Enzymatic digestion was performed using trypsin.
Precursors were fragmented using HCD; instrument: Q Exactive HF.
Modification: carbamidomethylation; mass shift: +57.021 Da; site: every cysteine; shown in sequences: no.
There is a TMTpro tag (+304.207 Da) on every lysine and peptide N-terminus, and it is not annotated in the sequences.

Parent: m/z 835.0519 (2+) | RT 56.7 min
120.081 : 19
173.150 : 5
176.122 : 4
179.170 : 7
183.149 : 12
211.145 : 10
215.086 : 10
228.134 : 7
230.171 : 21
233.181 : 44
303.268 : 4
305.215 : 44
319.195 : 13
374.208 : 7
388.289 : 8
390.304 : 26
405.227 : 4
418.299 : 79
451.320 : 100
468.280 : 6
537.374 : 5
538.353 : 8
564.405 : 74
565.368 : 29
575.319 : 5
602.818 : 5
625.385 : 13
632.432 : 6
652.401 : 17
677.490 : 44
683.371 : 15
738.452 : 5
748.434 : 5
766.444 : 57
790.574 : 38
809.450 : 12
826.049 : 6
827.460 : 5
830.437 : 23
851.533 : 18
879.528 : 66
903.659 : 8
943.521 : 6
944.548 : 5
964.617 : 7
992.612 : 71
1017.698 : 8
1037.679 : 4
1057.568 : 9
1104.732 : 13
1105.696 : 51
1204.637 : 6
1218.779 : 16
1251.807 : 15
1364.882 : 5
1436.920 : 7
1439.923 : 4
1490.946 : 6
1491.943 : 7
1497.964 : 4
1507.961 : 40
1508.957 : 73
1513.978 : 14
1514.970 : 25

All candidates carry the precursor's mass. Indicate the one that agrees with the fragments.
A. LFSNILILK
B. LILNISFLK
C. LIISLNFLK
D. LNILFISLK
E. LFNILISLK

A, peptide LFSNILILK.

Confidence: very strong
Matched peaks: y1 +K at 451.320 | y2 +L at 564.405 | y3 +I at 677.490 | y4 +L at 790.574 | y5 +I at 903.659 | y6 +N at 1017.698 | y7 +S at 1104.732 | y8 +F at 1251.807 | b1 +L at 418.299 | b2 +F at 565.368 | b3 +S at 652.401 | b4 +N at 766.444 | b5 +I at 879.528 | b6 +L at 992.612 | b7 +I at 1105.696 | b8 +L at 1218.779 | b4-H2O at 748.434 | a1 at 390.304 | a2 at 537.374 | a4 at 738.452 | a5 at 851.533 | a6 at 964.617 | p-H2O²⁺ at 826.049 | internal-NI at 228.134 | Imm-F at 120.081 | intact tag at 305.215